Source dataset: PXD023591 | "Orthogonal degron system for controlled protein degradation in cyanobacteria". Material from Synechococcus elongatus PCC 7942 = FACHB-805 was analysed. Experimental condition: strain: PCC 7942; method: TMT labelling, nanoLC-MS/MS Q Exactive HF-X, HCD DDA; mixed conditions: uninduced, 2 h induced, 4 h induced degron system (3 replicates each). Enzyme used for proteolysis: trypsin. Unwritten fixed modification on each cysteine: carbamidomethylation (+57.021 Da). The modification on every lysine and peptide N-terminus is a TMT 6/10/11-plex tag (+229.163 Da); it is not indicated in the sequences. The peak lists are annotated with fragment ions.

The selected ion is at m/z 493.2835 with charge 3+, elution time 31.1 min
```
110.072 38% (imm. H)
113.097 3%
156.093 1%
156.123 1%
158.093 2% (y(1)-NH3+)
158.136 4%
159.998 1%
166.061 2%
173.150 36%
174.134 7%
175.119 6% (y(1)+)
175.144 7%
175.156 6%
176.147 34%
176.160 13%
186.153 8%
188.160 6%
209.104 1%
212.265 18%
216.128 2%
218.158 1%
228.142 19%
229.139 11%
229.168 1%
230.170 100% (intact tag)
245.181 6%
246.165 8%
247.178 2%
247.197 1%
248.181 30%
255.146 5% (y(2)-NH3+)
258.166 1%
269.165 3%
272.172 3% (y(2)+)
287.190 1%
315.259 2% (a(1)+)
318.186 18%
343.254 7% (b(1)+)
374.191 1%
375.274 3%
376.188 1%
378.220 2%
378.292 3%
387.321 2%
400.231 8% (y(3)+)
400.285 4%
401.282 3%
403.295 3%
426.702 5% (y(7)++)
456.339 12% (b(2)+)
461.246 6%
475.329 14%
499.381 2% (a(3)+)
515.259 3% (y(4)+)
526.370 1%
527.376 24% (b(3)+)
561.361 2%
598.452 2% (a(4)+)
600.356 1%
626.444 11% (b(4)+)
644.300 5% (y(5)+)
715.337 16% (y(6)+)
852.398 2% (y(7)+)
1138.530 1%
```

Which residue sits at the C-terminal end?
Arginine (R).

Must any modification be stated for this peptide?
Modifications to report: none.

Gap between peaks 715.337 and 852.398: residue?
Difference 137.061, in line with histidine (H) (residue mass 137.059).

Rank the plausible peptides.
LIAVHAEDQPR
Certainty: almost certain

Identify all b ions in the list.
b1, b2, b3 and b4.